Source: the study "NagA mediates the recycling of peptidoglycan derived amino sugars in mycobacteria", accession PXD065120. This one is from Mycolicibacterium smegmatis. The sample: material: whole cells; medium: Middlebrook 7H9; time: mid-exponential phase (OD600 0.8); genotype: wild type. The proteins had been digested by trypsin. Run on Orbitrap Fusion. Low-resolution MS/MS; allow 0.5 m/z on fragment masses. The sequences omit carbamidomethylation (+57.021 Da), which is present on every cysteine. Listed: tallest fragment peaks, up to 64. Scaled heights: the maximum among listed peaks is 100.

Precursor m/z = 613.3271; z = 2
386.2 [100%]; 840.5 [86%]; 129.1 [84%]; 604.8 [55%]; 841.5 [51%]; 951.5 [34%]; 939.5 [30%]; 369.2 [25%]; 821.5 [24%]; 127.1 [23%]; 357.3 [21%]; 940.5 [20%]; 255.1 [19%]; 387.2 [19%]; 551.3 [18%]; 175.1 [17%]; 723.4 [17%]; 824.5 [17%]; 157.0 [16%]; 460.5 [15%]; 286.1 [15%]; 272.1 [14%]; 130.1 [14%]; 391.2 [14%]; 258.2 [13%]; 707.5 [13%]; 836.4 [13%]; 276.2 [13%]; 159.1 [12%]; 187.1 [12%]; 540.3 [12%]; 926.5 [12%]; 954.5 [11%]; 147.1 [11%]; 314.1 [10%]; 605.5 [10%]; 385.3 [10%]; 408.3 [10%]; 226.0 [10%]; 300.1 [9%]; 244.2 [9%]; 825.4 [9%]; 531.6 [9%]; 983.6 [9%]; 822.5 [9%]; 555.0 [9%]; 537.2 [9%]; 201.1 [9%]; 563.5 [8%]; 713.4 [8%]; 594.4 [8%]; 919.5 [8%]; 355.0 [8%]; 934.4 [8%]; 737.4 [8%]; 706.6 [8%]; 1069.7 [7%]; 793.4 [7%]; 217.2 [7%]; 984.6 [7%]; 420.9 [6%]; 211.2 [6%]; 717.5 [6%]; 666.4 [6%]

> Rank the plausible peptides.
RNDPMVQIPR
Assignment confidence: 0.99

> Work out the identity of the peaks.
ion	m/z
y1	175.1
y2	272.1
y3	385.3
y7	840.5
y7 2+	420.9
y9	1069.7
b3	386.2
b6	713.4
b6 2+	357.3
b8	954.5
y1-H2O	157.0
b3-NH3	369.2
a1	129.1
a8	926.5
p-H2O 2+	604.8
b3 iso1	387.2

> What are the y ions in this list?
y1, y2, y3, y7 and y9.